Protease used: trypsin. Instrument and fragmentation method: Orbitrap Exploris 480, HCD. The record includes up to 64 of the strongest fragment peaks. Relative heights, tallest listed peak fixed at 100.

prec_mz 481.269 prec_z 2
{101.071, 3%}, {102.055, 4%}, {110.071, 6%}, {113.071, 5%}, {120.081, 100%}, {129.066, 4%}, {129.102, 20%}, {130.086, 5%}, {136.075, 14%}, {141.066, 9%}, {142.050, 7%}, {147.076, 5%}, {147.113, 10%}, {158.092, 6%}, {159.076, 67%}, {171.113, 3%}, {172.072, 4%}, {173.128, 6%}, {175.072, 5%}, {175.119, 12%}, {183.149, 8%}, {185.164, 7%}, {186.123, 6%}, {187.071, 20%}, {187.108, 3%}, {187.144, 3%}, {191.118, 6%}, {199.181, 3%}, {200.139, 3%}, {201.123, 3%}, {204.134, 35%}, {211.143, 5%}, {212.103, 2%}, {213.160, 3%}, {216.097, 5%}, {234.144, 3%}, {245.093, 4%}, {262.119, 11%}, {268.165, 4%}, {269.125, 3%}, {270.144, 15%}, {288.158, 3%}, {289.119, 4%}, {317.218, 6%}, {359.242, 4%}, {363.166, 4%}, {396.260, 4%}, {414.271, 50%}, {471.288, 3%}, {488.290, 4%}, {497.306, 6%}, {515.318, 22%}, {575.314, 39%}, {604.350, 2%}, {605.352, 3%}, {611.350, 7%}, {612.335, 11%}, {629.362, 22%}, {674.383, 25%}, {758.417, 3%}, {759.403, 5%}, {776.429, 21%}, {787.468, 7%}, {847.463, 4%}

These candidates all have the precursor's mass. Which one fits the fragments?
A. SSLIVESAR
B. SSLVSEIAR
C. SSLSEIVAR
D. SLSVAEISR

B. Tally of matched b and y ions: 6 for A, 8 for B, 5 for C and 5 for D.

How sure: very strong
Peak labels: immonium E at 102.055 | a2 at 147.076 | y1-NH3 at 158.092 | b2 at 175.072 | y1 at 175.119 | b3-H2O at 270.144 | b3 at 288.158 | y3 at 359.242 | y4 at 488.290 | y5 at 575.314 | y6 at 674.383 | y7 at 787.468